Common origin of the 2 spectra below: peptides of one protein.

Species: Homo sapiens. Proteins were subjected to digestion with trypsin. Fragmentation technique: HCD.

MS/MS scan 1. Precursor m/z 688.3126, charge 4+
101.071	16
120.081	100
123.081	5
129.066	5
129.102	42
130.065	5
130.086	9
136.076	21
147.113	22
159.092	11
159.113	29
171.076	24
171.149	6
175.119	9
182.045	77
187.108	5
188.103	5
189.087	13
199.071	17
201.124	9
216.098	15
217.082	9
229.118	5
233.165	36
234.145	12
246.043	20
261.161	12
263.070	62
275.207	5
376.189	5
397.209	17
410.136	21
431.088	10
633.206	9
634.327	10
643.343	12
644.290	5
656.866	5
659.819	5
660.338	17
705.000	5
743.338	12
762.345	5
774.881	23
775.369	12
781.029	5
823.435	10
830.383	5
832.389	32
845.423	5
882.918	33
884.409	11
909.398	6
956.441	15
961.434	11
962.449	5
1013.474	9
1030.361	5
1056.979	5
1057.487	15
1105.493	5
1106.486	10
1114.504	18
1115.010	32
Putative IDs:
* DM[Oxidation]FLDSNFTDTESRDHGASWFKK 99%
Peak labels: y1 147.113, y2 275.207, y13++ 774.881, y14++ 832.389, y15++ 882.918, y17++ 1013.474, y18+++ 705.000, y19++ 1114.504, y19+++ 743.338, y20+++ 781.029, b2 263.070, b3 410.136, y1-H2O 129.102, y1-NH3 130.086, y19-H2O++ 1105.493, b2-CH4SO 199.071, internal GAS 216.098, internal FLD 376.189, immonium F 120.081, immonium W 159.092, y19++ isotope 1115.010

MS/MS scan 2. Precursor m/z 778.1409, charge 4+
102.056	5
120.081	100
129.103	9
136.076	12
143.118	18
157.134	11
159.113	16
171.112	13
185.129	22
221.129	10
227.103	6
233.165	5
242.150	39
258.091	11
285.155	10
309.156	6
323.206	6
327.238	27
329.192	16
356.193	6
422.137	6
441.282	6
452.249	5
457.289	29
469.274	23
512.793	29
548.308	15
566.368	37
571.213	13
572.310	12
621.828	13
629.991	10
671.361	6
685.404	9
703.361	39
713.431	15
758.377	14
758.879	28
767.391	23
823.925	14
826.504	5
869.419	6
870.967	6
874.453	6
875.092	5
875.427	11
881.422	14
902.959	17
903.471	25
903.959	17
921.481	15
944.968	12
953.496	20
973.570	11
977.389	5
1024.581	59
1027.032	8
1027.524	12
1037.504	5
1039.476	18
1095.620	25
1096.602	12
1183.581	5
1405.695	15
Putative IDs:
* LAGINPC[Carbamidomethyl]TETFTGTLQYM[Oxidation]APEIIDKGPR 99%
Peak labels: y3 329.192, y4 457.289, y5 572.310, y6 685.404, y9 1024.581, y9++ 512.793, y10 1095.620, y10++ 548.308, y11++ 621.828, y12 1405.695, y12++ 703.361, y13++ 767.391, y14++ 823.925, y15++ 874.453, y16++ 902.959, y17++ 953.496, y18++ 1027.032, b2 185.129, b3 242.150, b5 469.274, y12-CH4SO++ 671.361, y13-H2O++ 758.377, y13-NH3++ 758.879, y16-CH4SO++ 870.967, y17-NH3++ 944.968, y21-H2O++ 1183.581, b5-NH3 452.249, b10-H2O 1039.476, a2 157.134, a5 441.282, internal GI-CO 143.118, internal GI 171.112, internal PE 227.103, internal PC[Carbamidomethyl] 258.091, internal GIN 285.155, internal AGIN 356.193, immonium E 102.056, immonium F 120.081, immonium Y 136.076

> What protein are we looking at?
Mitogen-activated protein kinase kinase kinase 5 (MAP3K5, Q99683).

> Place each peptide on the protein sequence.
DMFLDSNFTDTESRDHGASWFKK (399-421), LAGINPCTETFTGTLQYMAPEIIDKGPR (829-856).

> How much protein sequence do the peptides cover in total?
51 out of 1374 residues (4%).